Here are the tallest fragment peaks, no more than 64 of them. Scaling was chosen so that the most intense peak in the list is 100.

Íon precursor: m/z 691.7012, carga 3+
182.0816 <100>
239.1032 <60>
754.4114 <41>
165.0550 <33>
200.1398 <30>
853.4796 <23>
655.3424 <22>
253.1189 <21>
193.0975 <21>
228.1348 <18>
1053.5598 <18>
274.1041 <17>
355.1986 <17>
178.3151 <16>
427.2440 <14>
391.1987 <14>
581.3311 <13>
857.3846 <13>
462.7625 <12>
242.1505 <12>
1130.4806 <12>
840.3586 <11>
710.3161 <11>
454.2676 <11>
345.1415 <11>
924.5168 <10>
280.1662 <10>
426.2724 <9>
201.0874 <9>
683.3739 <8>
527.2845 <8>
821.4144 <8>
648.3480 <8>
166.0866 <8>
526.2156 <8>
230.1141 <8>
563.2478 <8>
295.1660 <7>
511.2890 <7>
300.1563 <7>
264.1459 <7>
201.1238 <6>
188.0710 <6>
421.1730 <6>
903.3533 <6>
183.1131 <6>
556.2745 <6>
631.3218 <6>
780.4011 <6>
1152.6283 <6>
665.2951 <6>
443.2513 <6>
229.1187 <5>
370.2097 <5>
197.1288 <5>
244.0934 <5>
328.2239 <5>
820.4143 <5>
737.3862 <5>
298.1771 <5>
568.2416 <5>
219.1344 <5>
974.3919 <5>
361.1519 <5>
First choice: LQQADVVVAEVTQPSLGVGY (prob. 0.99)
Modifications: none
Elemental formula: C92H149N23O31
Precursor error: +1.3 ppm
Intensity explained: 45%
Bonds covered: 12 of 19
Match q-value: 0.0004
Protein: 5-hydroxymethyl-dUMP N-hydrolase (DNPH1, O43598)
Residues the ladder does not order: L1-Q2, A4-D5, Q13-V18
Marked peaks: 182.0816 is y1; 239.1032 is y2; 242.1505 is b2; 280.1662 is internal-PSL-H2O; 298.1771 is internal-PSL; 300.1563 is internal-VAE; 355.1986 is internal-PSLG; 370.2097 is b3; 454.2676 is internal-PSLGV; 511.2890 is internal-PSLGVG; 556.2745 is b5; 655.3424 is b6; 737.3862 is b7-NH3; 754.4114 is b7; 820.4143 is y8; 853.4796 is b8; 924.5168 is b9; 1053.5598 is b10; 1152.6283 is b11

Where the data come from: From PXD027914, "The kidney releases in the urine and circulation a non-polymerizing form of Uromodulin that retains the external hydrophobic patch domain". Sample source (organism): Homo sapiens. Conditions of this sample: method: Orbitrap Fusion Lumos, chymotrypsin digest, EThcD. Digestion enzyme: chymotrypsin. Precursors were fragmented using HCD.